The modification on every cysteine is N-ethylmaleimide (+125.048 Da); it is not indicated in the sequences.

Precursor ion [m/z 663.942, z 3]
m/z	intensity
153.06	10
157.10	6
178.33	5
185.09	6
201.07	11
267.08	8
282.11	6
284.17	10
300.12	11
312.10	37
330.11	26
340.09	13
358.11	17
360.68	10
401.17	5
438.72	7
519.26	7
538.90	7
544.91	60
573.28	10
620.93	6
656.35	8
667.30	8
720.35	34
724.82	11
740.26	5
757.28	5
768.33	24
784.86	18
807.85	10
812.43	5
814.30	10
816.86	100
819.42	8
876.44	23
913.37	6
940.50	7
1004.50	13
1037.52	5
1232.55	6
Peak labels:
m/z 284.17: y2 +HK
m/z 573.28: y5 +M[Oxidation]AA
m/z 720.35: y6 +F
m/z 360.68: y6^2
m/z 819.42: y7 +V
m/z 876.44: y8 +G
m/z 438.72: y8^2
m/z 1004.50: y10 +GA
m/z 1232.55: y11 +C
m/z 667.30: y12^2 +T
m/z 724.82: y13^2 +D
m/z 768.33: y14^2 +S
m/z 816.86: y15^2 +P
m/z 544.91: y15^3
m/z 620.93: y16^3 +C
m/z 358.11: b2 +EC
m/z 656.35: y6-CH4SO
m/z 940.50: y10-CH4SO
m/z 784.86: y15-CH4SO^2
m/z 807.85: y15-H2O^2
m/z 340.09: b2-H2O
m/z 740.26: b6-H2O
m/z 330.11: a2
m/z 157.10: int GV
m/z 185.09: int PS
m/z 282.11: int PSD-H2O
m/z 300.12: int PSD
m/z 401.17: int PSDT
ID: ECPSDTCGAGVFM[Oxidation]AAHK (99%)
Chemical formula: C83H124N22O29S3
Matched intensity: 80%
Neutral mass: 1988.804 Da

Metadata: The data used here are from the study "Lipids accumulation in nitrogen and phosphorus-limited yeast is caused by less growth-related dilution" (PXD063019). The study's record names Yarrowia lipolytica and Rhodotorula toruloides. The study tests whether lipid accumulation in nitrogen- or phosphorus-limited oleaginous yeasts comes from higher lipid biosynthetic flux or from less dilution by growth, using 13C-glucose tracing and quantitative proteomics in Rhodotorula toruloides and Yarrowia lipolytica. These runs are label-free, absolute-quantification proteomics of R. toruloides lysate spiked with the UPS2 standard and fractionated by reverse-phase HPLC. Recorded for this sample: strain: IFO0880; material: cells; method: label-free data-dependent acquisition, Orbitrap Fusion Lumos. Digestion: trypsin. The method of fragmentation was HCD.